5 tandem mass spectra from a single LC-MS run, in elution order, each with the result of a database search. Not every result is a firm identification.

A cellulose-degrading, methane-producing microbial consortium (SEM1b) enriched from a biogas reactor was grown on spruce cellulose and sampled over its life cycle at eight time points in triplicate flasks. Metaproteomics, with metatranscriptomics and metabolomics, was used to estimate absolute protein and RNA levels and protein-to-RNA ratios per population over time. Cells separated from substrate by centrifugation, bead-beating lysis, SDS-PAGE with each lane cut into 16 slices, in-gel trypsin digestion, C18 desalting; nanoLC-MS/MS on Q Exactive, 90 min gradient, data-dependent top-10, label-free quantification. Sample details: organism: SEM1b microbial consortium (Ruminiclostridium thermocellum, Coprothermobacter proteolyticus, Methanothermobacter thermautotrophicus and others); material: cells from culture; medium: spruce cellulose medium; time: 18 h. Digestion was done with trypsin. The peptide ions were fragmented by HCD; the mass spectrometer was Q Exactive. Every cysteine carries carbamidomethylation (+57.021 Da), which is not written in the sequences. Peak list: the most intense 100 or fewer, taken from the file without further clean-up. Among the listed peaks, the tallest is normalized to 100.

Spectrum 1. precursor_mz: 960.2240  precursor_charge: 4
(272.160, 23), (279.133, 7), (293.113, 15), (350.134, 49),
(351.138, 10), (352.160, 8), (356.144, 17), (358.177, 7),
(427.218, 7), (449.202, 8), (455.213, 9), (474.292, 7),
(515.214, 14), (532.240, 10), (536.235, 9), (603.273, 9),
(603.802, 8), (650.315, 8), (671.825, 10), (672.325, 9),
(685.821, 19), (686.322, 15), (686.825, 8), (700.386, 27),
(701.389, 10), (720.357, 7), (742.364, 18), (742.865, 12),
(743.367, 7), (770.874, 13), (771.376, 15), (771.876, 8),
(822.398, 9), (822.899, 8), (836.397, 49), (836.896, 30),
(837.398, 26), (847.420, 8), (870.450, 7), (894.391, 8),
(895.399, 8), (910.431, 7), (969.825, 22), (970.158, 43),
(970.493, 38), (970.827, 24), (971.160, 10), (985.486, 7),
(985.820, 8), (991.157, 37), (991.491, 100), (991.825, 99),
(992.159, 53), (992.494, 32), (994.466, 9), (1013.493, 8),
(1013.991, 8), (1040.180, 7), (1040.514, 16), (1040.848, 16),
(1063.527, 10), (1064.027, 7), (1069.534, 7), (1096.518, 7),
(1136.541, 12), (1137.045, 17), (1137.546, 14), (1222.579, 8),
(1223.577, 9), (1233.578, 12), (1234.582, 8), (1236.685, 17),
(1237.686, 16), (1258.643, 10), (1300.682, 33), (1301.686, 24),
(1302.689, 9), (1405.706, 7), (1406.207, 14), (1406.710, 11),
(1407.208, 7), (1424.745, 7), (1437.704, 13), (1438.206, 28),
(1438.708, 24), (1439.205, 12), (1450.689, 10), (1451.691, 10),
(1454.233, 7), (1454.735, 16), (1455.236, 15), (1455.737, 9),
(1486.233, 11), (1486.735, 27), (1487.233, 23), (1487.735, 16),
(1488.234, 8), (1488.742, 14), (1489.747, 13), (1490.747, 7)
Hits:
  GYEVSLAFPPLN(+0.98)YGGHPYHHLGMPGTIVMPEEVVK with an M+1 precursor, 0.75
  GYEVSLAFPPLNYGGHPYHHLGMPGTIVMPEEVVK with an M+2 precursor, 0.10
Precursor neutral mass: 3836.867 Da (M+1 peak)
What each peak is, assuming the first: b3 = 350.134 | b3 M+1 = 351.138 | b4 = 449.202 | y4 = 474.292 | b5 = 536.235 | y6 = 700.386 | y6 M+1 = 701.389 | b7 = 720.357 | y29+++ = 1063.527

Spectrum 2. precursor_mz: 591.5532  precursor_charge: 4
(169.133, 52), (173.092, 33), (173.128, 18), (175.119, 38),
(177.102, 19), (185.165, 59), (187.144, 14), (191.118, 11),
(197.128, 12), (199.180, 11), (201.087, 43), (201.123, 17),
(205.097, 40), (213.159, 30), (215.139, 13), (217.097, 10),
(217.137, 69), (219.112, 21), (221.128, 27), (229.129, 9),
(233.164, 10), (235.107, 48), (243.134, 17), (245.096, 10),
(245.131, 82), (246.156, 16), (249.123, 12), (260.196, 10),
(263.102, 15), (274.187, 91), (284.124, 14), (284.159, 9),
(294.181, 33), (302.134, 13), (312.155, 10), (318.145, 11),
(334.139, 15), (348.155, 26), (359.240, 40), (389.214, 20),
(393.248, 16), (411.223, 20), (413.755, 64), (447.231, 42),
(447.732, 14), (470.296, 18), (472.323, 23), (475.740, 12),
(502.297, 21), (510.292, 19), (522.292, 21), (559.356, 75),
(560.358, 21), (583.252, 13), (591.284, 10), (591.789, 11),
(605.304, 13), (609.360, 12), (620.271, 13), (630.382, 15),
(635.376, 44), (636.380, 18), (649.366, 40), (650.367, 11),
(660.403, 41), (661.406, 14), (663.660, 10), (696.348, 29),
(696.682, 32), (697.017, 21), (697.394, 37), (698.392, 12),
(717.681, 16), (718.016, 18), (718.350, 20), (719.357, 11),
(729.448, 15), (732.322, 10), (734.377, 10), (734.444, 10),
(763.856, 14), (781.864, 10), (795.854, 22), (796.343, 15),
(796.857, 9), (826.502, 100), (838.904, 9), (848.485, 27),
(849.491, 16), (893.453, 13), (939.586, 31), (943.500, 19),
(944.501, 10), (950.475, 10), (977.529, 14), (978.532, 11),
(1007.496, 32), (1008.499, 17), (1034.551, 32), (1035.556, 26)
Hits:
  VIVAHDNIPNM(+15.99)FGQITSLIAR + a potassium ion in place of a proton (+37.956 Da) (site open), 0.40
Precursor neutral mass: 2362.184 Da
What each peak is: y1 = 175.119 | a2 = 185.165 | b2 = 213.159 | y2-NH3 = 229.129 | y2 = 246.156 | y3 = 359.240 | y4 = 472.323 | y5 = 559.356 | y5 M+1 = 560.358 | y6 = 660.403 | y6 M+1 = 661.406 | y19+++ = 717.681 | y19+++ M+1 = 718.016 | y19+++ M+2 = 718.350 | b14++ = 795.854

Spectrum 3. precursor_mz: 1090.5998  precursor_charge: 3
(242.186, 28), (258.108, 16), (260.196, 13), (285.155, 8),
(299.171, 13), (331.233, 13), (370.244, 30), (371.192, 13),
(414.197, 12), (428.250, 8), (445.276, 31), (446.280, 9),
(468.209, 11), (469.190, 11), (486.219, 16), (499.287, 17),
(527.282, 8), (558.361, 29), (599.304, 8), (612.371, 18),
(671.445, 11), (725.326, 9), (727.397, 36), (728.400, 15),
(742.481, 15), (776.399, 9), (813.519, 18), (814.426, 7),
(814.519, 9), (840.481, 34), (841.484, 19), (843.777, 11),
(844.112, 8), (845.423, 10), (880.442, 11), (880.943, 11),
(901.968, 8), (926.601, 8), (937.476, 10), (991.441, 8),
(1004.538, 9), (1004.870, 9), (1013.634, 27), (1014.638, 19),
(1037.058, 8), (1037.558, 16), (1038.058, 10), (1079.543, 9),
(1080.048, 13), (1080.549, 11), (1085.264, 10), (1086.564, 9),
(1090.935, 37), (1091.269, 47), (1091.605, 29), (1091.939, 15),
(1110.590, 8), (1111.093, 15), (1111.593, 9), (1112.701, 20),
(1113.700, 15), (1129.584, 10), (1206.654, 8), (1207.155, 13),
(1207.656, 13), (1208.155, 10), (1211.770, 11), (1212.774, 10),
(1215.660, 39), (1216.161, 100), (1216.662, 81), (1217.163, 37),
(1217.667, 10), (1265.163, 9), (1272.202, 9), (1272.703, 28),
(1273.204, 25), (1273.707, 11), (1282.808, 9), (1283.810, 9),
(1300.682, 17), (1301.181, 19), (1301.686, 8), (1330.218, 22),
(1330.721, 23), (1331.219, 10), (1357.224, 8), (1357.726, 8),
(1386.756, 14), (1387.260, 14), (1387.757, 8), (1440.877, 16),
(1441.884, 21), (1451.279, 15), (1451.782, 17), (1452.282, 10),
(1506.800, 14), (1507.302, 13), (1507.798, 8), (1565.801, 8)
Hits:
  LKQELDIPVFHDDQ(+0.98)HGTAVVVLAAIINALK with an M+1 precursor, 0.60
  LKQELDIPVFHDDQHGTAVVVLAAIINALK with an M+2 precursor, 0.30
Precursor neutral mass: 3268.778 Da (M+1 peak)
What each peak is, assuming the first: b2 = 242.186 | y2 = 260.196 | int. INA = 299.171 | y3 = 331.233 | b3 = 370.244 | int. QEL = 371.192 | y4-NH3 = 428.250 | y4 = 445.276 | y4 M+1 = 446.280 | int. QELD = 486.219 | b4 = 499.287 | y5 = 558.361 | b5 = 612.371 | y6 = 671.445 | b6 = 727.397 | b6 M+1 = 728.400 | y7 = 742.481 | y8 = 813.519 | y8 M+1 = 814.519 | b7 = 840.481 | b7 M+1 = 841.484 | y9 = 926.601 | y23-NH3++ = 1206.654 | y23-NH3++ M+1 = 1207.155 | y23-NH3++ M+2 = 1207.656 | y23-NH3++ M+3 = 1208.155

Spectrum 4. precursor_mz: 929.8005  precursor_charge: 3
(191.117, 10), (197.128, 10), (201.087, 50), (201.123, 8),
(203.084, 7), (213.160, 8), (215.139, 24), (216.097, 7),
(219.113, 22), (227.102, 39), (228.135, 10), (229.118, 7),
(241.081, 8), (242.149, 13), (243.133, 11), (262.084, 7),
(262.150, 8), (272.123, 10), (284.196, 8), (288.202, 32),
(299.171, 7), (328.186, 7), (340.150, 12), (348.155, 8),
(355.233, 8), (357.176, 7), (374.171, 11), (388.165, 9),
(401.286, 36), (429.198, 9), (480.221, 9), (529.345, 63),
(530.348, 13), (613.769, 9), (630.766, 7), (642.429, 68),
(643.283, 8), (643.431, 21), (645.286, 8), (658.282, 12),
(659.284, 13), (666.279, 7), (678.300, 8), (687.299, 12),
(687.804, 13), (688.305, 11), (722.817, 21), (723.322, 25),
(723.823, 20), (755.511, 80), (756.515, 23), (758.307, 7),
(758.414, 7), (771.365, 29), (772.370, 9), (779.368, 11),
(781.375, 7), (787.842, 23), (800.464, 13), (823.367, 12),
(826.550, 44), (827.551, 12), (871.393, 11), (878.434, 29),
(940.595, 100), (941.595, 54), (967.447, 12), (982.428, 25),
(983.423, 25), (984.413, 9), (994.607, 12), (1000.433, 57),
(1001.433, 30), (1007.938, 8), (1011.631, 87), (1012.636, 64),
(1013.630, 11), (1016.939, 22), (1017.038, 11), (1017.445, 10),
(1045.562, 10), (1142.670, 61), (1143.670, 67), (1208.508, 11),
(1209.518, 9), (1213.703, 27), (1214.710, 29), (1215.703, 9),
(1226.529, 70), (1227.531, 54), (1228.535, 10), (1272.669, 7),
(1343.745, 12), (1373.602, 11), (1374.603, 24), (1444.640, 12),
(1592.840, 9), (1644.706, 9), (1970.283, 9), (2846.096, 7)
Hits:
  ELDYHINDPEFAEAMANALLQLIR with an M+1 precursor, 0.99
Modified residues: none | Precursor neutral mass: 2786.380 Da (M+1 peak) | Order not fixed by the main ion series: E1-L2, D3-H5, N7-D8, P9-E10, I23-R24
What each peak is: int. FA-CO = 191.117 | int. AE = 201.087 | int. LD-CO = 201.123 | int. AM = 203.084 | a2 = 215.139 | int. FA = 219.113 | int. PE = 227.102 | int. IN = 228.135 | int. LD = 229.118 | int. LQ = 242.149 | b2 = 243.133 | int. AEA = 272.123 | y2 = 288.202 | int. NAL = 299.171 | b3-H2O = 340.150 | int. EFA = 348.155 | int. LLQ = 355.233 | int. PEF = 374.171 | int. AMAN = 388.165 | y3 = 401.286 | int. HIND = 480.221 | y4 = 529.345 | y4 M+1 = 530.348 | b10++ = 613.769 | y5 = 642.429 | y5 M+1 = 643.431 | int. PEFAEA = 645.286 | b5 = 658.282 | b5 M+1 = 659.284 | b11-H2O++ = 678.300 | b11++ = 687.299 | b11++ M+1 = 687.804 | b11++ M+2 = 688.305 | b12++ = 722.817 | b12++ M+1 = 723.322 | b12++ M+2 = 723.823 | y6 = 755.511 | y6 M+1 = 756.515 | b6 = 771.365 | b6 M+1 = 772.370 | y7 = 826.550 | y7 M+1 = 827.551 | y8 = 940.595 | y8 M+1 = 941.595 | b8-H2O = 982.428 | b8-H2O M+1 = 983.423 | y9-NH3 = 994.607 | b8 = 1000.433 | b8 M+1 = 1001.433 | y9 = 1011.631 | y9 M+1 = 1012.636 | y9 M+2 = 1013.630 | y10 = 1142.670 | y10 M+1 = 1143.670 | b10-H2O = 1208.508 | b10-H2O M+1 = 1209.518 | y11 = 1213.703 | y11 M+1 = 1214.710 | y11 M+2 = 1215.703 | b10 = 1226.529 | b10 M+1 = 1227.531 | b10 M+2 = 1228.535 | b11 = 1373.602 | b11 M+1 = 1374.603 | b12 = 1444.640 | b14 = 1644.706

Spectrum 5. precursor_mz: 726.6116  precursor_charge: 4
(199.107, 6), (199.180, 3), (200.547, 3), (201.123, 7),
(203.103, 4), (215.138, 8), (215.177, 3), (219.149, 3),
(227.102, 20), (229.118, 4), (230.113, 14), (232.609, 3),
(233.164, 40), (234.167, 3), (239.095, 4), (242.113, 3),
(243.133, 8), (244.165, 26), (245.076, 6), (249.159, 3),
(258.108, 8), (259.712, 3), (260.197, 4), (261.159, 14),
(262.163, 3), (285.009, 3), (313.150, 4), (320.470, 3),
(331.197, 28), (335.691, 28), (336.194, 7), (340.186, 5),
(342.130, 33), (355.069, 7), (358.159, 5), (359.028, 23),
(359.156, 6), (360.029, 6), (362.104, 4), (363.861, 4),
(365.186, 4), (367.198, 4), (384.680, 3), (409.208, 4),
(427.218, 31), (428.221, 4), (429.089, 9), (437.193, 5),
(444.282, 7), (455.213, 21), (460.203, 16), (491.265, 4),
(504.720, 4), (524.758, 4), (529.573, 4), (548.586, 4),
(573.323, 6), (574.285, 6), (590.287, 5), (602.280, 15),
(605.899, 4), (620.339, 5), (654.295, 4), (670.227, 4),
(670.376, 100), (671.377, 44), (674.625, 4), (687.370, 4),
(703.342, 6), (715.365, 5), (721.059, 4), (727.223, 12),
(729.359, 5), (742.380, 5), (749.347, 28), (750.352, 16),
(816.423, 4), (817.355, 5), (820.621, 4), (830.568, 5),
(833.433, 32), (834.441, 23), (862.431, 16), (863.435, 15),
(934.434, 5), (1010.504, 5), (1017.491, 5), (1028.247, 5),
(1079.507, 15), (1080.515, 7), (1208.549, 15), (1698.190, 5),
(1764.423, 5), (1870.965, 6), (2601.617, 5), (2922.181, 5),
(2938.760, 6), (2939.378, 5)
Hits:
  FLPEDIFFITTQELEDMYPELSPK with an M+1 precursor, 0.98
Modified residues: none | Precursor neutral mass: 2902.417 Da (M+1 peak) | Order not fixed by the main ion series: F1-L2, P3-D5, F8-L14, D16-M17, P23-K24
What each peak is: int. PE-CO = 199.107 | int. LS = 201.123 | int. TT = 203.103 | int. IT = 215.138 | int. PE = 227.102 | int. DI = 229.118 | int. TQ = 230.113 | a2 = 233.164 | a2 M+1 = 234.167 | int. EL = 243.133 | y2 = 244.165 | int. ED = 245.076 | int. QE = 258.108 | b2 = 261.159 | b2 M+1 = 262.163 | y3 = 331.197 | y6++ = 335.691 | y6++ M+1 = 336.194 | int. LPE = 340.186 | int. PED = 342.130 | int. EDI = 358.159 | int. TQE = 359.156 | int. PELS = 427.218 | int. PELS M+1 = 428.221 | y4 = 444.282 | int. LPED = 455.213 | int. TTQE = 460.203 | y5 = 573.323 | a5 = 574.285 | b5 = 602.280 | y6 = 670.376 | y6 M+1 = 671.377 | a6 = 687.370 | b6 = 715.365 | int. PEDIFF = 749.347 | int. PEDIFF M+1 = 750.352 | y7 = 833.433 | a7 = 834.441 | b7 = 862.431 | b7 M+1 = 863.435 | y9 = 1079.507 | y9 M+1 = 1080.515 | y10 = 1208.549